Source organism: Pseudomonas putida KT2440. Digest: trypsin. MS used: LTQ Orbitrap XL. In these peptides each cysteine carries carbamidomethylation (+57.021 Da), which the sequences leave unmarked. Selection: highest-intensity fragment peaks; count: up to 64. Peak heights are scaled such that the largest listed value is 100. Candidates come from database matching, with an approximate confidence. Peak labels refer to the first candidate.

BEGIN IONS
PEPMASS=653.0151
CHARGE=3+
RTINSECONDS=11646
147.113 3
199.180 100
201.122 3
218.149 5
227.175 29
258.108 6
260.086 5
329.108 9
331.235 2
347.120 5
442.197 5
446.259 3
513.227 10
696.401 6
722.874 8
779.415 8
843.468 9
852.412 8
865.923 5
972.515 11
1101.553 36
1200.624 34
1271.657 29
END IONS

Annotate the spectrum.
{"147.113": "y1 +K", "218.149": "y2 +A", "331.235": "y3 +L", "446.259": "y4 +D", "696.401": "y6 +HL", "843.468": "y7 +F", "972.515": "y8 +E", "1101.553": "y9 +E", "1200.624": "y10 +V", "1271.657": "y11 +A", "865.923": "y16²⁺", "227.175": "b2 +LL", "201.122": "y2-NH3", "199.180": "a2", "260.086": "internal SDG", "347.120": "internal SDGS"}

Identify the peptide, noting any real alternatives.
LLSDGSLAVEEFHLDLAK (confidence 99%)

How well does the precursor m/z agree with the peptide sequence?
By calculation the m/z is 653.0141, which means an error of +1.6 ppm.

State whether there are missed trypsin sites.
The peptide contains none.

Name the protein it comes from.
Single-stranded-DNA-specific exonuclease RecJ (recJ, Q88MU1), residues 458 to 475.

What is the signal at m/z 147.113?
The ion at m/z 147.113 is y1, corresponding to the last residue (K), charge 1+.